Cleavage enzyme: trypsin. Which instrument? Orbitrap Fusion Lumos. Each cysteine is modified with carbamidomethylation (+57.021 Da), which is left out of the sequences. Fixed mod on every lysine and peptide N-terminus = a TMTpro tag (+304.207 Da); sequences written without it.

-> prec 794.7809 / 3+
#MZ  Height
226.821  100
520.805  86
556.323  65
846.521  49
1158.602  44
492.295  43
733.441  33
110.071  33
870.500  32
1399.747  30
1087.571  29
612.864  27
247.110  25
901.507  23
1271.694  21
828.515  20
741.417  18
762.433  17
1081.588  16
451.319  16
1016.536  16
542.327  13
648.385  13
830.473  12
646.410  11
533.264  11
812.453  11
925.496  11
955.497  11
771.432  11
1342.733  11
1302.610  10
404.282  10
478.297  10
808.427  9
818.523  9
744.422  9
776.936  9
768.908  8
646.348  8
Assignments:
| m/z | ion |
|---|---|
| 110.071 | Imm-H |
| 404.282 | b1 |
| 492.295 | b6^2+ |
| 520.805 | b7^2+ |
| 533.264 | y5 |
| 556.323 | b8^2+ |
| 612.864 | b9^2+ |
| 646.348 | y6 |
| 646.410 | b3 |
| 648.385 | b10^2+ |
| 733.441 | b4 |
| 741.417 | b12^2+ |
| 768.908 | y16^2+ |
| 776.936 | b13^2+ |
| 812.453 | b14^2+ |
| 818.523 | a5 |
| 828.515 | b5-H2O |
| 830.473 | y8 |
| 846.521 | b5 |
| 901.507 | y9 |
| 1016.536 | y10 |
| 1087.571 | y11 |
| 1158.602 | y12 |
| 1271.694 | y13 |
| 1342.733 | y14 |
| 1399.747 | y15 |
Peptide: VLESLHGALAADAALLSAAER (firm)
PTMs: only the fixed ones
Elemental formula: C98[13C]7H177N27[15N]2O33
Theoretical neutral mass: 2381.3239 Da
Explained intensity: 69%
Precursor neutral mass: 2381.321 Da
Order not fixed by the main ion series: L2-E3, S17-R21